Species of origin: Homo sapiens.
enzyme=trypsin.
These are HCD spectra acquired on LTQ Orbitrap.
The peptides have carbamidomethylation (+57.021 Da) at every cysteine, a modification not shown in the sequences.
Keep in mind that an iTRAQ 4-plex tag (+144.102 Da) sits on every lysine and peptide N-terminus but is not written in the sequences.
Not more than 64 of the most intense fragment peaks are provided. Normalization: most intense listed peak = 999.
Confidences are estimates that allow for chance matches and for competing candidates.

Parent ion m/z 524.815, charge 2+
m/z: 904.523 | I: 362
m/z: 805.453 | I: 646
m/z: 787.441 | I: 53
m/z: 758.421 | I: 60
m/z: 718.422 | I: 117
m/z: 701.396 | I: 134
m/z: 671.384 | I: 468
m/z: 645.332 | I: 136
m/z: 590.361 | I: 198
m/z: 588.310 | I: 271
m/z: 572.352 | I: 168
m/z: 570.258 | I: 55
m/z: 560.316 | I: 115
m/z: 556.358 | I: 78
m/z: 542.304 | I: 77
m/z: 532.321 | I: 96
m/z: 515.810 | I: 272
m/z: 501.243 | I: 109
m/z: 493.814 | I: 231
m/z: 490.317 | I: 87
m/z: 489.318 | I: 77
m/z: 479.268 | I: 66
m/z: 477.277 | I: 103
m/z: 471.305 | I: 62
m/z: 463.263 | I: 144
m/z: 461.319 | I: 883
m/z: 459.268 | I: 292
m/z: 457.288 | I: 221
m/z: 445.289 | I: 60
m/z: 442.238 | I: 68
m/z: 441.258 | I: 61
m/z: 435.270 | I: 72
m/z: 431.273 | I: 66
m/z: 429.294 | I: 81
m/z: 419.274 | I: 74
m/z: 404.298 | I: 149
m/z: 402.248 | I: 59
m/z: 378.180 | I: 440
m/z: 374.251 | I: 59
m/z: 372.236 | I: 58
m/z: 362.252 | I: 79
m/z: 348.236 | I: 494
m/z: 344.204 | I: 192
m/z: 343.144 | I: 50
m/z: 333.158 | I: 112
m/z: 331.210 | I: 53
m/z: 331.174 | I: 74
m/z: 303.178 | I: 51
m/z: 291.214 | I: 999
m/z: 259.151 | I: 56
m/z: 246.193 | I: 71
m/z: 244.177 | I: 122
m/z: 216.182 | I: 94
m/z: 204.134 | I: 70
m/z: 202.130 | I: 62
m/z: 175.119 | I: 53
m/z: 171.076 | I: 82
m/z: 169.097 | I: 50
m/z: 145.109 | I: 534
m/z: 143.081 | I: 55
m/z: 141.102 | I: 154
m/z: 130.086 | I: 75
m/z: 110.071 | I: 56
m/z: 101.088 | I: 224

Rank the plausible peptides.
* VSQEGLK, secure, 99%

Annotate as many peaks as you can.
y(1): 291.214
y(3): 461.319
y(6): 805.453
whole tag: 145.109
b(3): 459.268
precursor-H2O++: 515.810
b(4): 588.310
y(4): 590.361
y(4)-H2O: 572.352
y(2): 404.298
b(5): 645.332
y(5)-NH3: 701.396
b(1): 244.177
y(5): 718.422
a(4): 560.316
a(1): 216.182
b(3)-NH3: 442.238
a(3): 431.273
b(3)-H2O: 441.258
b(6): 758.421
y(6)-H2O: 787.441
b(2): 331.210

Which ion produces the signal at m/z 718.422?
m/z 718.422 corresponds to y(5), i.e. the last 5 residues (QEGLK), charge 1+.

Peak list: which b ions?
b1, b2, b3, b4, b5 and b6.

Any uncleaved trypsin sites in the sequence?
No missed cleavages.